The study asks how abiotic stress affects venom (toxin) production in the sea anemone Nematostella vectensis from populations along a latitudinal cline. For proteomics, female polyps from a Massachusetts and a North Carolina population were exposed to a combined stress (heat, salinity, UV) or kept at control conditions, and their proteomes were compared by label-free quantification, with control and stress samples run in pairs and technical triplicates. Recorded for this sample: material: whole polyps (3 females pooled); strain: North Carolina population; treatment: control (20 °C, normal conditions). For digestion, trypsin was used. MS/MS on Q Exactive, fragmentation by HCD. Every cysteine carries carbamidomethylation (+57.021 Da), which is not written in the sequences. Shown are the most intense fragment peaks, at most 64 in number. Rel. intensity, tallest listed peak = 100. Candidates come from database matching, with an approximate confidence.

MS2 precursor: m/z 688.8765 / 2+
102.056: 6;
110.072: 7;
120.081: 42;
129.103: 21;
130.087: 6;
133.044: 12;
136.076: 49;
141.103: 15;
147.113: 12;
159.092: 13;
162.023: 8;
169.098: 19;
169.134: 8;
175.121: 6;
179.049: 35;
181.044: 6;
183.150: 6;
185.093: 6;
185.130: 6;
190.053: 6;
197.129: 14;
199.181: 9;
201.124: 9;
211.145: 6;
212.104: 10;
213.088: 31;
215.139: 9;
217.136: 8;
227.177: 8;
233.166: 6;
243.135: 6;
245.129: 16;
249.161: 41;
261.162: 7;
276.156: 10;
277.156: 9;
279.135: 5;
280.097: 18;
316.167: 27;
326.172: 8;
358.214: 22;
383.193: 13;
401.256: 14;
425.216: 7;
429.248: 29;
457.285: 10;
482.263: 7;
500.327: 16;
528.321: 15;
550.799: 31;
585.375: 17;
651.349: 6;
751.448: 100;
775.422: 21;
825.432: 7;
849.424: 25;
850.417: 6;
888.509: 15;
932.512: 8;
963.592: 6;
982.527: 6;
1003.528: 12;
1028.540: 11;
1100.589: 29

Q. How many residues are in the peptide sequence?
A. 12 residues in total.

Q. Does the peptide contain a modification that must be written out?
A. No reportable modification.

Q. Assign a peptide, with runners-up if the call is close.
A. LYPDIGTLLDEK [almost certain]

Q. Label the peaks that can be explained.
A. 102.056 -> imm(E) | 129.103 -> y1-H2O | 130.087 -> y1-NH3 | 136.076 -> imm(Y) | 147.113 -> y1 | 249.161 -> a2 | 276.156 -> y2 | 277.156 -> b2 | 326.172 -> int(PDI) | 383.193 -> int(PDIG) | 550.799 -> y10^2 | 775.422 -> y7 | 888.509 -> y8 | 1003.528 -> y9 | 1100.589 -> y10